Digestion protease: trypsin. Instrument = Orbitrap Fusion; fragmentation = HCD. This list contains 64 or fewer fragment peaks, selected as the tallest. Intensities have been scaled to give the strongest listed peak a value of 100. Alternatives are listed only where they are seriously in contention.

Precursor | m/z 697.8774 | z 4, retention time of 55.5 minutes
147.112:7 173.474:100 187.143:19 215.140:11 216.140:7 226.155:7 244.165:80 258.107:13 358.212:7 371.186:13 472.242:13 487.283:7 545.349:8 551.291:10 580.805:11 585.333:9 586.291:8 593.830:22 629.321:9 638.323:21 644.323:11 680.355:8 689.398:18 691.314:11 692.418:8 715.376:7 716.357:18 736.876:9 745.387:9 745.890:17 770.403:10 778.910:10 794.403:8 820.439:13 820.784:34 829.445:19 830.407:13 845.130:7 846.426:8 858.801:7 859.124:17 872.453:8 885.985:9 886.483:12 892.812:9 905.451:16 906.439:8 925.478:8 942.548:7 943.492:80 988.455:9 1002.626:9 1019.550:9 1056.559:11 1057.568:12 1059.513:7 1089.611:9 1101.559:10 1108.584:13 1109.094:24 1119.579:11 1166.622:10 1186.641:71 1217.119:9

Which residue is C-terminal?
That is lysine (K).

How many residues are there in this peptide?
Number of residues: 24.

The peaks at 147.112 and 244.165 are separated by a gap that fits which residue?
The separation is 97.053, consistent with proline (P) at residue mass 97.053.

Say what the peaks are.
147.112 y1, 187.143 a2, 215.140 b2, 226.155 y2-H2O, 244.165 y2, 358.212 int LPF, 472.242 int TIQE, 487.283 y4, 551.291 b10-H2O++, 593.830 y10++, 716.357 y6, 736.876 b13-NH3++, 745.387 b13++, 770.403 y13-NH3++, 778.910 y13++, 820.439 y21+++, 829.445 y7, 858.801 y22+++, 885.985 y15++, 886.483 y15++ isotope, 905.451 b8, 1089.611 y9, 1101.559 b10-H2O, 1119.579 b10, 1186.641 y10

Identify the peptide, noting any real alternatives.
  LTDPNNHLLTIQELPFIINDKDPK - 0.99

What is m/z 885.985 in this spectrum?
m/z: 885.985 | Ion: y15++ | Description: the last 15 residues (TIQELPFIINDKDPK), charge 2+

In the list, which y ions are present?
y1, y2, y4, y6, y7, y9, y10, y13, y15, y21 and y22.

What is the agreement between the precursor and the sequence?
The calculated m/z equals 697.8775; accordingly, the error equals -0.1 ppm.